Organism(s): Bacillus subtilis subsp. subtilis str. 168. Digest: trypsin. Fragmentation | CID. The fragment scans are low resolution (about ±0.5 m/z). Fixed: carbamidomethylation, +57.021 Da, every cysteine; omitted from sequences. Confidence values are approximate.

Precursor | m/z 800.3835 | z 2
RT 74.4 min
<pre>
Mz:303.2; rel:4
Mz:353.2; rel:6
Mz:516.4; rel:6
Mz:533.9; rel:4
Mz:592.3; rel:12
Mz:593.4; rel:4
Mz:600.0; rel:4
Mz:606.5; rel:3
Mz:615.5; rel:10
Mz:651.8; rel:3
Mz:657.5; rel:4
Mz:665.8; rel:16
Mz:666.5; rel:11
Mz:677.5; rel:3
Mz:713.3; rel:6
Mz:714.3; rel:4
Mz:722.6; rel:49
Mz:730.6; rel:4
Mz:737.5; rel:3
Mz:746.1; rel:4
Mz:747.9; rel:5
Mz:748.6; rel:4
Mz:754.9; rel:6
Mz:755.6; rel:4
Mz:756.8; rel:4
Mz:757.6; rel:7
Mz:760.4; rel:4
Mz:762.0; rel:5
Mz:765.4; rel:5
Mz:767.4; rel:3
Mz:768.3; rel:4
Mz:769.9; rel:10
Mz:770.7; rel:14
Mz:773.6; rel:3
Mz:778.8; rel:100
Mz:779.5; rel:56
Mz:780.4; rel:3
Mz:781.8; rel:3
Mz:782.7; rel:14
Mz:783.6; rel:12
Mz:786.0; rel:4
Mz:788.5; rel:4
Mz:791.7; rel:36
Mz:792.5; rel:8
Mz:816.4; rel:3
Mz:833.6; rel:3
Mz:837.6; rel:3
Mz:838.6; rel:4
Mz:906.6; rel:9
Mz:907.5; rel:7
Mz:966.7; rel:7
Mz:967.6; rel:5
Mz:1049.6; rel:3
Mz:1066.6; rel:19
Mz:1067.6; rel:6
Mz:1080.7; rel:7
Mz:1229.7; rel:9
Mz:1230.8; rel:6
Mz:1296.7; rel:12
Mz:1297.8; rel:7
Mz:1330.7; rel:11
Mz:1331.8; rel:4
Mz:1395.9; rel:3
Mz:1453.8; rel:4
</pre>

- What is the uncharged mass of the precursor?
  1598.752 Da = 2 × (m/z − 1.00728).

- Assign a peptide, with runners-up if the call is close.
  1) [Carbamyl]-ILTYCTGGVRCEK	very likely, 85%

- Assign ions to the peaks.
  722.6 y_12^2 | 791.7 precursor-H2O^2 | 1066.6 y_9 | 665.8 y_11^2 | 1296.7 a_11 | 592.3 y_4 | 666.5 a_5 | 1330.7 y_11 | 615.5 y_10^2 | 906.6 y_8 | 1229.7 y_10 | 516.4 b_4-H2O | 1067.6 y_9 isotope | 1230.8 y_10 isotope | 533.9 y_9^2 | 1453.8 b_12 | 1331.8 y_11 isotope | 593.4 y_4 isotope | 788.5 y_7-NH3 | 1049.6 y_9-NH3 | 767.4 a_6

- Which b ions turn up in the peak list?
  b12.

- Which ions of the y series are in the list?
  y4, y8, y9, y10, y11 and y12.